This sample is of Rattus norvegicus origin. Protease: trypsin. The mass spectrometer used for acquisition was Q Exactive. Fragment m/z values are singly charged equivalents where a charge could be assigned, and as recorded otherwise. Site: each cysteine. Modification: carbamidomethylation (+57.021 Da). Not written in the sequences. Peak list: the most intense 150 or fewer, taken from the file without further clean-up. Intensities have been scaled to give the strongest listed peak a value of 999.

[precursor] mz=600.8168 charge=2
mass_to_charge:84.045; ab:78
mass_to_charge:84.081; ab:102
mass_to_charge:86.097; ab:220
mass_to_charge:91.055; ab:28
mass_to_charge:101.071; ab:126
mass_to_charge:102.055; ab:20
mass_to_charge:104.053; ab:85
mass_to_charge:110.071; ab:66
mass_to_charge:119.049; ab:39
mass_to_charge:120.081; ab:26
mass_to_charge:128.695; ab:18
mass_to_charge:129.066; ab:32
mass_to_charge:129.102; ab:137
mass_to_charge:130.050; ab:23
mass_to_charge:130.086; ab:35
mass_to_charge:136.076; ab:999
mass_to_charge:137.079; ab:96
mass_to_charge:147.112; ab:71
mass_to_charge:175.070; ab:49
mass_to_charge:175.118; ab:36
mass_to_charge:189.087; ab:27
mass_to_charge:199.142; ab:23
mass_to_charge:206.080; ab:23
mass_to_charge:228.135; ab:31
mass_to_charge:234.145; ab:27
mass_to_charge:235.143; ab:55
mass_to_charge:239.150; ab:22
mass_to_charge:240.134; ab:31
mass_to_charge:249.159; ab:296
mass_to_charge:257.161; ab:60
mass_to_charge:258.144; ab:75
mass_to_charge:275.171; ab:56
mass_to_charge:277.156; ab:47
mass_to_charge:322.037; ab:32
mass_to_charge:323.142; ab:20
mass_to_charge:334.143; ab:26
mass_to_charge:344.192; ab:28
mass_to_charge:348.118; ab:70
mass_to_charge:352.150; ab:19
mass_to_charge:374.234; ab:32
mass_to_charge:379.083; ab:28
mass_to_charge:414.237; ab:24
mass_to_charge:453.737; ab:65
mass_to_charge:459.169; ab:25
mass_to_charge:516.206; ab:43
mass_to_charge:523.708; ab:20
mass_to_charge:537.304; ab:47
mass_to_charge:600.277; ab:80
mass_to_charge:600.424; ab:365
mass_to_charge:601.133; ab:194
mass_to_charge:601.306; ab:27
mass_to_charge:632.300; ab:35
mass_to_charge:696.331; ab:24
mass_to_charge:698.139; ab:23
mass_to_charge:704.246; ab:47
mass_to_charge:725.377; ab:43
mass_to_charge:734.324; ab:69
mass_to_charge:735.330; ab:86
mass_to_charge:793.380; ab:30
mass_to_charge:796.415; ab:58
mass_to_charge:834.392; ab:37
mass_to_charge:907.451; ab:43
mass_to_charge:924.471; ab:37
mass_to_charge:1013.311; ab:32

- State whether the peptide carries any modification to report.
  Negative.

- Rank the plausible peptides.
  YIQASTYVQK
Certainty: 0.99
Not ruled out: -

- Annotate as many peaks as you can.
  immonium Q-NH3: 84.045
immonium K-NH3: 84.081
immonium L/I: 86.097
immonium Q: 101.071
y1-H2O: 129.102
y1-NH3: 130.086
immonium Y: 136.076
immonium Y isotope: 137.079
y1: 147.112
int(ST): 189.087
int(VQ): 228.135
a2: 249.159
y2-H2O: 257.161
y2-NH3: 258.144
y2: 275.171
b2: 277.156
int(STY): 352.150
y3: 374.234
y8-H2O(2+): 453.737
y4: 537.304
y6: 725.377
y7: 796.415
y8-NH3: 907.451
y8: 924.471

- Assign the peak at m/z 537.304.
  Peak at m/z 537.304, assigned y4: the last 4 residues (YVQK), charge 1+.

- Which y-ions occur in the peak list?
  y1, y2, y3, y4, y6, y7 and y8.

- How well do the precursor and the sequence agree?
  m/z (calc) = 600.8166; error = +0.3 ppm.